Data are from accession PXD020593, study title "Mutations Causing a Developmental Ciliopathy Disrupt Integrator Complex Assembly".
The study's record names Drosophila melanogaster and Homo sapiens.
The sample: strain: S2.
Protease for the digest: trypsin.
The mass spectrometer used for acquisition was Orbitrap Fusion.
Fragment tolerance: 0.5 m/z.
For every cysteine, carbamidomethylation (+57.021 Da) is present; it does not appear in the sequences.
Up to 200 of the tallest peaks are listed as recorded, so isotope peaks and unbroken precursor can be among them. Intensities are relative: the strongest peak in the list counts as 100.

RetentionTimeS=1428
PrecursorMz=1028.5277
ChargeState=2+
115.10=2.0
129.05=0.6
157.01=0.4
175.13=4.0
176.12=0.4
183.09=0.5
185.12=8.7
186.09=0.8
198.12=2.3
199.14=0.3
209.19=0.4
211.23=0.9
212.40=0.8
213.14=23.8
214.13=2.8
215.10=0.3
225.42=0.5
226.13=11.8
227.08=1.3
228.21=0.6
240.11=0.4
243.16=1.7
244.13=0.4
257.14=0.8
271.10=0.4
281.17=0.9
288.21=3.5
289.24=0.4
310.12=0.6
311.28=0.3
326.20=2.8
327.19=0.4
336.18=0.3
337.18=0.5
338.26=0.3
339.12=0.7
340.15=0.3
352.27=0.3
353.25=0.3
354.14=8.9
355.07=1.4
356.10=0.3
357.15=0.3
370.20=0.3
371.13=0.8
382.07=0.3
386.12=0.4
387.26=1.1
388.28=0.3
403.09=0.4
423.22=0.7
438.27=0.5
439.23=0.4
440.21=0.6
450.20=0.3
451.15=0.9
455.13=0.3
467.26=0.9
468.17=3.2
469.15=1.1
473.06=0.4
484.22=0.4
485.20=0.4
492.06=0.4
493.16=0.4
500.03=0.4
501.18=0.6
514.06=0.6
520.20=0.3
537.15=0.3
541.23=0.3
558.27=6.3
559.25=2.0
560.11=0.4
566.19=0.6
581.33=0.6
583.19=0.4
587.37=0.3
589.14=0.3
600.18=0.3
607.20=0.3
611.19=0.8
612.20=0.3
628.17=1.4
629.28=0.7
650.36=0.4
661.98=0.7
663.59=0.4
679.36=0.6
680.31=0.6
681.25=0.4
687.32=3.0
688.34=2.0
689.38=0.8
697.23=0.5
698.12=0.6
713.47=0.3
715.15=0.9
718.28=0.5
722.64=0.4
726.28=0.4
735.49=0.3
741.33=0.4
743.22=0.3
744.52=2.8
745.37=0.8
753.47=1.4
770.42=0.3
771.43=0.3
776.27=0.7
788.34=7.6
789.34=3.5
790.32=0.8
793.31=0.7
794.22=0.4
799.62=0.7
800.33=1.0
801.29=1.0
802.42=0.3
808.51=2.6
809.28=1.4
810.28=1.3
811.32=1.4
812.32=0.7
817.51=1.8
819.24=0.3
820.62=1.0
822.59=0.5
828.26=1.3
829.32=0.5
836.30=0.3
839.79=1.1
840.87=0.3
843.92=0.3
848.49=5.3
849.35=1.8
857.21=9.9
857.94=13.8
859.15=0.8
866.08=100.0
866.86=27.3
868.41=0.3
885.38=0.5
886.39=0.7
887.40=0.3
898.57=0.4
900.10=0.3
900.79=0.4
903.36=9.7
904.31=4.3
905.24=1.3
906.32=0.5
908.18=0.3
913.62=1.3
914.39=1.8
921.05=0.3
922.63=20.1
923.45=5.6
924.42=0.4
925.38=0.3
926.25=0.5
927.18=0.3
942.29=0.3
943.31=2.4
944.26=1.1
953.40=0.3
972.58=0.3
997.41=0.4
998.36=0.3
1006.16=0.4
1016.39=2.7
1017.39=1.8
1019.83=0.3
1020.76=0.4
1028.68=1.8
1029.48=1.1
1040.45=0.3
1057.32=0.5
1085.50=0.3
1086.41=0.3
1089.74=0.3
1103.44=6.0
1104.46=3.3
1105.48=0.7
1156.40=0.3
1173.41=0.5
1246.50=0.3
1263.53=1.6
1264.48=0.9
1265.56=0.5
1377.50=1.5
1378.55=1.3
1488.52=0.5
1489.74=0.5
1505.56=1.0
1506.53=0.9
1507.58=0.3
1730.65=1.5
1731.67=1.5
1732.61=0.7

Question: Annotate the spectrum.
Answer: y15++ (866.08), b2 (213.14), y16++ (922.63), y15-H2O++ or y15-NH3++ (857.21), y8 (903.36), a2 (185.12), y7 (788.34), y5 (558.27), y10 (1103.44), y8 iso1 (904.31), y1 (175.13), y2 (288.21), y7 iso1 (789.34), y10 iso1 (1104.46), y6 (687.32), b3 (326.20), y13-H2O++ (744.52), y9 (1016.39), y14-H2O++ (808.51), y5 iso1 (559.25), y9 iso1 (1017.39)

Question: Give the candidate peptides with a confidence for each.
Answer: IVIPQQNCSIDTEGNVLR, probability 99%

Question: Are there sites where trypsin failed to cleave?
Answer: It has none.

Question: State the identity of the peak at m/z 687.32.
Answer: m/z 687.32 corresponds to y6, i.e. the last 6 residues (EGNVLR), charge 1+.